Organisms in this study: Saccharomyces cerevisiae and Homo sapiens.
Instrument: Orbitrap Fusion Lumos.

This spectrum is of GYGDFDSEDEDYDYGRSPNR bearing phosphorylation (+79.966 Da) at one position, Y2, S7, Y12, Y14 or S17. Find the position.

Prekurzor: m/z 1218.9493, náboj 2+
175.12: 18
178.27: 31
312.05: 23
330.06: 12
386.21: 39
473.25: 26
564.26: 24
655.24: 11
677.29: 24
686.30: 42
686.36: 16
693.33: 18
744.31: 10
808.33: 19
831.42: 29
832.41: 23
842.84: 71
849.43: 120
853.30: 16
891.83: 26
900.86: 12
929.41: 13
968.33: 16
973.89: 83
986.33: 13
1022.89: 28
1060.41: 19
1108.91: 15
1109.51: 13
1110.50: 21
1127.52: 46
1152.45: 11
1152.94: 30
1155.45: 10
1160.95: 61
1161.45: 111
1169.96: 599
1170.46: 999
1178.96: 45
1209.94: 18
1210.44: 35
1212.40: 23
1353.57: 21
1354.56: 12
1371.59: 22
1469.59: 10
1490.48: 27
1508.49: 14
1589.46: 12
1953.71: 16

S7 accounts for y14++ at 891.83, y16++ at 1022.89 and y18++ at 1108.91, which Y2 cannot do. There is a fit between y11++ at 686.30, y9 at 1127.52 and y11 at 1371.59 and S7, and none between y11++ at 686.30, y9 at 1127.52 and y11 at 1371.59 and Y12. The fragment evidence, y11++ at 686.30, y7 at 849.43 and y9 at 1127.52, agrees with S7 but not with Y14. The peptide is GYGDFDS[+79.9663]EDEDYDYGRSPNR; the site is S7.

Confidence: 99%
Explained peaks: p-H3PO4++ isotope at 1170.46, p-H3PO4++ at 1169.96, y7 at 849.43, y16-H3PO4++ at 973.89, y14-H3PO4++ at 842.84, y9 at 1127.52, y11++ at 686.30, y3 at 386.21, p-NH3++ at 1210.44, y7-H2O at 831.42, y16++ at 1022.89, b13-H3PO4 at 1490.48, y4 at 473.25, y14++ at 891.83, y11-H2O++ at 677.29, y7-NH3 at 832.41, b11-H3PO4 at 1212.40, y11 at 1371.59, y9-NH3 at 1110.50, y11-H2O at 1353.57, y13++ at 808.33, y1 at 175.12, p-H2O++ at 1209.94, y6 at 686.36, b17-H3PO4 at 1953.71, b9-H3PO4 at 968.33, b8-H3PO4 at 853.30, y18++ at 1108.91, y9-H2O at 1109.51, y11-NH3 at 1354.56, b6 at 655.24, y12-NH3 at 1469.59